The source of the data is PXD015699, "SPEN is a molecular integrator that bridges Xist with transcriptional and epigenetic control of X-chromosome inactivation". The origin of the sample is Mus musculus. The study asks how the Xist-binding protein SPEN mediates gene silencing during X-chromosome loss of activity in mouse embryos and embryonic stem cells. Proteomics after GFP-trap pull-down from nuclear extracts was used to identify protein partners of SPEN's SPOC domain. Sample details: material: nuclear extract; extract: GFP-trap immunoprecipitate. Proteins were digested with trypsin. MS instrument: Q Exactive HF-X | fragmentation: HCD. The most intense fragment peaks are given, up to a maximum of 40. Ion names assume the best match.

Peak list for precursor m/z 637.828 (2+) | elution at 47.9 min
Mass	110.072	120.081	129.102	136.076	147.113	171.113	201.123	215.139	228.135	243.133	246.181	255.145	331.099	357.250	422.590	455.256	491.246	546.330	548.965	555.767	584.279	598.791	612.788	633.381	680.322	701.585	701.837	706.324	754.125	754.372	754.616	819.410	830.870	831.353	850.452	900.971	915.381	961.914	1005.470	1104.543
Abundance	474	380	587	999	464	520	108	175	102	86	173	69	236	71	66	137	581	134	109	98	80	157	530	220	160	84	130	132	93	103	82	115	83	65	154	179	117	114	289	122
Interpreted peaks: 147.113: y1 +K | 246.181: y2 +V | 706.324: y6 | 819.410: y7 +L | 1005.470: y9 +GE | 1104.543: y10 +V | 171.113: b2 +VA | 129.102: y1-H2O | 228.135: int AVG
Potential peptides: {"VAVGELTDEDVK": "very strong"}
Elemental formula: C54H91N13O22; Matched intensity: 29%; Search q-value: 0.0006; Protein match: DNA replication licensing factor MCM2 (Mcm2, P97310); Protein positions: 451-462; Organism: Mus musculus; Neutral mass: 1273.641 Da